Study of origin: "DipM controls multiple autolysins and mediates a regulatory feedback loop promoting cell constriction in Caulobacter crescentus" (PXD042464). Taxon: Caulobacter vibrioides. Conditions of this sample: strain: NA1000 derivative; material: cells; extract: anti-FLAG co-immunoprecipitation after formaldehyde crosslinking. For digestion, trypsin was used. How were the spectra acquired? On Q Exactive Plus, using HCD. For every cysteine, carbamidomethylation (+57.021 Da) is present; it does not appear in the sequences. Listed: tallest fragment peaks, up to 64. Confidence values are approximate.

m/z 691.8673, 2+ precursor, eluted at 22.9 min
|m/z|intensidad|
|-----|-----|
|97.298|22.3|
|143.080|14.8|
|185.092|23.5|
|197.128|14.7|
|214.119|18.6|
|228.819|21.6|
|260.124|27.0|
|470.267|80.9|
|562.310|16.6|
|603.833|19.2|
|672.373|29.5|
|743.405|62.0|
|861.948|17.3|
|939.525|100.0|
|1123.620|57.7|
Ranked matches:
1. TGTPSPVAATEPVR	0.90
Intensity explained: 85%
Bonds covered: 4 of 13
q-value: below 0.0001
Stretches of unproven order: T1-T3, P4-S5, P6-V7, A9-R14
Labelled peaks: y6 (672.37); y7 +A (743.41); y9 +PV (939.53); y9++ (470.27); y11 +PS (1123.62); y11++ (562.31); b3 +TGT (260.12); y12-H2O++ (603.83); internal AA (143.08); internal PS (185.09); internal PV (197.13)